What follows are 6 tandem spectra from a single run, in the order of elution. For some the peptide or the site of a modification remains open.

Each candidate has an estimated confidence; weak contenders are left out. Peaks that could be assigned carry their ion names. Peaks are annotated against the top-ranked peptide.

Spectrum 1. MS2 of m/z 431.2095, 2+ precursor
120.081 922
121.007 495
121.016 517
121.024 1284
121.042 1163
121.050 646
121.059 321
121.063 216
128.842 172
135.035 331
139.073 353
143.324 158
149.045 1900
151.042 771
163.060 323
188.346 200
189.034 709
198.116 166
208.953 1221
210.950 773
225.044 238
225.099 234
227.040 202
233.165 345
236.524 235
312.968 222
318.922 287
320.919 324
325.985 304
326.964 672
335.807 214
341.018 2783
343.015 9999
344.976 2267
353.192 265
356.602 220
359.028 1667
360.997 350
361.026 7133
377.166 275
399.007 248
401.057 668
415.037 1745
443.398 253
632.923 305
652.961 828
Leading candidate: no peptide assigned

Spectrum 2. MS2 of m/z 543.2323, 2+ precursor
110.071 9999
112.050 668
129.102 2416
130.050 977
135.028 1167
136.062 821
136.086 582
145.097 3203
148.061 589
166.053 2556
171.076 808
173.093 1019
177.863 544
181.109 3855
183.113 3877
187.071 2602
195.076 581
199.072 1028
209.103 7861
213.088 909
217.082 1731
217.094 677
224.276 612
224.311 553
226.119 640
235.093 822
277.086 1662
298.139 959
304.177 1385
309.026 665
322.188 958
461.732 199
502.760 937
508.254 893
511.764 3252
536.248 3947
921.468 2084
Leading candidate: no confident match

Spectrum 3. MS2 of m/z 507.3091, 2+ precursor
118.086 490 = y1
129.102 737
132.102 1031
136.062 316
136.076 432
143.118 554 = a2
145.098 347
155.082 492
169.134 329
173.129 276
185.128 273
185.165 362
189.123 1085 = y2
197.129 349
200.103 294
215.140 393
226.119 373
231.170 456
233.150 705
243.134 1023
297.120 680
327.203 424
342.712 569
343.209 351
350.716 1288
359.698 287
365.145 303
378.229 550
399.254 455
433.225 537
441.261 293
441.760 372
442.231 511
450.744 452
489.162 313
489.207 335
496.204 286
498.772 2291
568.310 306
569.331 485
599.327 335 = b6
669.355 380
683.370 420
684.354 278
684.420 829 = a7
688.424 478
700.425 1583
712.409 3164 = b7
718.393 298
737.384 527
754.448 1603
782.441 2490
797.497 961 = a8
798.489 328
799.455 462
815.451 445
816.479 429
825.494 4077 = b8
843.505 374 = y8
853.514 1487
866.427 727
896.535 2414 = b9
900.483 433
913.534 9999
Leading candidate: GISRQGIIAV [fairly confident, 90%]
Share of listed intensity explained: 26% | Bond coverage: 5 of 9 | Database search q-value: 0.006
Likely interfering peptide: VPQDTKLVL, charge 2, m/z 506.81; its peaks: 132.102 -> y1, 197.129 -> b2, 231.170 -> y2, 669.355 -> b6, 688.424 -> y6, 782.441 -> b7, 816.479 -> y7, 913.534 -> y8

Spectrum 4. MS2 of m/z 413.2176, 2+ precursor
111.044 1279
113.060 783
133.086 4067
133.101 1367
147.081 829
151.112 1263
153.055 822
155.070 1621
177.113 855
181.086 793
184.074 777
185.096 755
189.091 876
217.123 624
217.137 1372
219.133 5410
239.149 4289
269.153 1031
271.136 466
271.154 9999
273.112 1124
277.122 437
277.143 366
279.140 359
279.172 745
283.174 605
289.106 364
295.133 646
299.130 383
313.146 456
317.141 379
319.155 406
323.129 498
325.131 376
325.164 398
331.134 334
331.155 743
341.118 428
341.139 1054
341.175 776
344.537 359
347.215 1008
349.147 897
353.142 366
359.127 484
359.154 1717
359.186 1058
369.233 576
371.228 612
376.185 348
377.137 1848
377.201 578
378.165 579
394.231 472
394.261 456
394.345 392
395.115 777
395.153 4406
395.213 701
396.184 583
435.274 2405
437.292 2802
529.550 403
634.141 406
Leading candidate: unidentified

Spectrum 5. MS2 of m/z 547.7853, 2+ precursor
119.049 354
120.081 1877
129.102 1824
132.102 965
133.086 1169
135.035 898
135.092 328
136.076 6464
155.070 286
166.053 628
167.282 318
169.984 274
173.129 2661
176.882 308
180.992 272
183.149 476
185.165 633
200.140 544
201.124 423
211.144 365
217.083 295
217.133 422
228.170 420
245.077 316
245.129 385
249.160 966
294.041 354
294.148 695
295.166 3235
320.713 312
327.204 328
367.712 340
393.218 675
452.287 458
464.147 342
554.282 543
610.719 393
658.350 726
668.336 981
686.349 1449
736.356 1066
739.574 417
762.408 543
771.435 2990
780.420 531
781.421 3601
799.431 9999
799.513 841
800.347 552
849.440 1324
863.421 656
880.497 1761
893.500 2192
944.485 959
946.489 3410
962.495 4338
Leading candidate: no confident match

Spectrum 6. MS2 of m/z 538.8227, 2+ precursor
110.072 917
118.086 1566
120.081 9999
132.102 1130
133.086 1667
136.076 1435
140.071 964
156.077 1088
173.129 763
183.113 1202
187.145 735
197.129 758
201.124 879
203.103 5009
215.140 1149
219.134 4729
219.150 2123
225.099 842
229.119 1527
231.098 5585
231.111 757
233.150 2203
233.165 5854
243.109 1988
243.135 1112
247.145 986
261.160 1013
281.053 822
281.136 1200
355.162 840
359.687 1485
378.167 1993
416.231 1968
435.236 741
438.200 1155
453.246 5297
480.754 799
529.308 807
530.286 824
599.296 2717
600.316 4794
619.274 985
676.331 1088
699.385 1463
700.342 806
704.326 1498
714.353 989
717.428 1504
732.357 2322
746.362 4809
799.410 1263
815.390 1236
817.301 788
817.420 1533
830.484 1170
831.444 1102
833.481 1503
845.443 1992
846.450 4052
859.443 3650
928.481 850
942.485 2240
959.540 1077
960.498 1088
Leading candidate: unknown

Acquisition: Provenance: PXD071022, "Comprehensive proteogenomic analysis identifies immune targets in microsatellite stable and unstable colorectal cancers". Sample origin: Homo sapiens. Sample conditions: material: primary tumor tissue (rectum); clinical group: rectum adenocarcinoma; extract: HLA class I peptides (W6/32 immunoprecipitation). Digestion enzyme: none used. Tandem mass spectra were obtained on Orbitrap Ascend.